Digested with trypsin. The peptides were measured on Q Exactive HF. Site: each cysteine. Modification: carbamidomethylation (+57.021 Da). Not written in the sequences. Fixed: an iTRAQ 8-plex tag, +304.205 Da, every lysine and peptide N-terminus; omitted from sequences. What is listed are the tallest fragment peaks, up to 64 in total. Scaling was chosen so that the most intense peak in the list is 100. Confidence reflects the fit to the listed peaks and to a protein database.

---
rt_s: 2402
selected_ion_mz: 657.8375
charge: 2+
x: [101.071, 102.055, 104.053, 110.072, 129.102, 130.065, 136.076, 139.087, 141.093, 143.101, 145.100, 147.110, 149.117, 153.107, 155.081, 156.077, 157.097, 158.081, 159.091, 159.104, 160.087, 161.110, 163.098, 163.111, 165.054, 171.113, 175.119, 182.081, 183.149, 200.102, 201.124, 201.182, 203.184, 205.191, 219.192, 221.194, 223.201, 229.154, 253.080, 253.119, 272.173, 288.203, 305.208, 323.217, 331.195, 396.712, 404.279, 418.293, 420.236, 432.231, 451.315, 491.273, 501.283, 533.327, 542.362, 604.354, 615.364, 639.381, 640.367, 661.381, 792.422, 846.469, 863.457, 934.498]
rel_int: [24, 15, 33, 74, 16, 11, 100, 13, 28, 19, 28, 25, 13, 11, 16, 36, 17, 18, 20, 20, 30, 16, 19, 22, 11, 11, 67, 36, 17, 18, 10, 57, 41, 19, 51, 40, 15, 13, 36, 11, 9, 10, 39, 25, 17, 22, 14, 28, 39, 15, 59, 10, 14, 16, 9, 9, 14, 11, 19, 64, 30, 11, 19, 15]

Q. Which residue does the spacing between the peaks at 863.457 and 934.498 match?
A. With a residue mass of 71.037, alanine (A) matches the gap of 71.041.

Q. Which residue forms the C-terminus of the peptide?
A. Y, that is, tyrosine.

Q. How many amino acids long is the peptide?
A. Its length is 9 residues.

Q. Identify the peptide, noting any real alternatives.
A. DLQMAAQAY (confidence 99%)

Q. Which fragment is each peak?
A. 182.081 y1; 253.119 y2; 420.236 b1; 533.327 b2; 661.381 b3; 792.422 b4; 863.457 b5; 934.498 b6; 101.071 imm Q; 104.053 imm M; 136.076 imm Y

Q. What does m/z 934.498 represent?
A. At m/z 934.498: b6, corresponding to the first 6 residues (DLQMAA), charge 1+.

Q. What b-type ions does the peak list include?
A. b1, b2, b3, b4, b5 and b6.